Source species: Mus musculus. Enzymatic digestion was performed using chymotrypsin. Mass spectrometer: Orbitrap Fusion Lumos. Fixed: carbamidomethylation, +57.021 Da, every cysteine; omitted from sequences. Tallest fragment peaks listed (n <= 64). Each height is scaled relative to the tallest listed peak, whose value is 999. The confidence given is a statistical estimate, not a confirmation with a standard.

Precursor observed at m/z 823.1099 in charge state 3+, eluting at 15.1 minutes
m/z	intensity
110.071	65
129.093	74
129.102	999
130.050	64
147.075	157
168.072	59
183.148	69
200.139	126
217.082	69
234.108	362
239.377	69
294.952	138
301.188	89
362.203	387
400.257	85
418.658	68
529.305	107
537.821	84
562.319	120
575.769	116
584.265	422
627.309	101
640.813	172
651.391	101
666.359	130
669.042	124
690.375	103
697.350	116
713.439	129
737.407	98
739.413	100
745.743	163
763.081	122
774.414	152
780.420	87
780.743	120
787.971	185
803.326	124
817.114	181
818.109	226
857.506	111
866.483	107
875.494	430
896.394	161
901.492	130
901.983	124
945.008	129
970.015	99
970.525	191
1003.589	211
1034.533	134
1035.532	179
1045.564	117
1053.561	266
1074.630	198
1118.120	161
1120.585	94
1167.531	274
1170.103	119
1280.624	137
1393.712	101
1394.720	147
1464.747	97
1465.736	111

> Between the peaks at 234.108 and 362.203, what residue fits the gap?
Difference 128.095, in line with lysine (K) (residue mass 128.095).

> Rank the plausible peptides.
KTAVEHAADEDILAKGKQSIKSQ
Probability correct: 99%
Other candidates: none

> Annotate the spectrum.
110.07: Imm-H
130.05: y1-NH3
147.08: y1
200.14: int. AK
217.08: y2-NH3
234.11: y2
301.19: b3
362.20: y3
400.26: b4
529.31: b5
537.82: y10++
562.32: y5
584.27: b11++
640.81: b12++
666.36: b6
690.38: y6
697.35: b13++
737.41: b7
817.11: precursor-H2O+++
875.49: y8
901.49: y17++
945.01: b18-NH3++
970.02: y18++
970.53: y18++ M+1
1003.59: y9
1034.53: y19++
1053.56: b20++
1074.63: y10
1167.53: b11
1170.10: y22++
1280.62: b12
1393.71: b13
1394.72: b13 M+1
1464.75: b14

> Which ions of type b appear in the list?
b3, b4, b5, b6, b7, b11, b12, b13, b14 and b20.

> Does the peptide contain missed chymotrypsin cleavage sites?
Missed after L13; count 1.

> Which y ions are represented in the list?
y1, y2, y3, y5, y6, y8, y9, y10, y17, y18, y19 and y22.

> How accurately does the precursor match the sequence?
The theoretical m/z is 823.1099, which gives an error of 0.0 ppm.